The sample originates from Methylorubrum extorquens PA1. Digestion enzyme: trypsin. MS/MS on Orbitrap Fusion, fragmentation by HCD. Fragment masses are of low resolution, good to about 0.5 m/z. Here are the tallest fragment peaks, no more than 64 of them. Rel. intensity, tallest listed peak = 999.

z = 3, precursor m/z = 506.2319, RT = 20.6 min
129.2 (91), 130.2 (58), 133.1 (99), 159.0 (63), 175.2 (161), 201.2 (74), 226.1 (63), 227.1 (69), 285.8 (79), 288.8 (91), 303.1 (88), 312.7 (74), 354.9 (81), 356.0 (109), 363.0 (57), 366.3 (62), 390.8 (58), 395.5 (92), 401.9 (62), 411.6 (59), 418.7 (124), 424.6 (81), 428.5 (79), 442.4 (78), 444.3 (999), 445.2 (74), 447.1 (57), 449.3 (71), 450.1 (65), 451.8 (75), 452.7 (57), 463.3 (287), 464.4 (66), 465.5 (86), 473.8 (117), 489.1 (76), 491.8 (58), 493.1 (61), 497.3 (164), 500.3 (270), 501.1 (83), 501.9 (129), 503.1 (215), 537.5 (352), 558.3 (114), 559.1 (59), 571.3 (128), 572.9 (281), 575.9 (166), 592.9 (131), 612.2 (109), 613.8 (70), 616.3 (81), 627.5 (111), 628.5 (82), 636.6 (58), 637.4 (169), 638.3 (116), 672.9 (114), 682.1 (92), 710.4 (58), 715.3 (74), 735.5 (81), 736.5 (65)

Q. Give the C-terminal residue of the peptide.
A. Arginine (R)

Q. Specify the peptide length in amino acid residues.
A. Length: 13 residues.

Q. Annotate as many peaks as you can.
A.
175.2	y1
571.3	y5
501.9	y8++
537.5	y9++
572.9	y10++
637.4	y11++
473.8	b8++
226.1	b2-H2O
227.1	b2-NH3
444.3	y7++ or b4
500.3	precursor-H2O+++

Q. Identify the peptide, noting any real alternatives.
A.
1) QDEAADC(cam)RPAIDR [99%]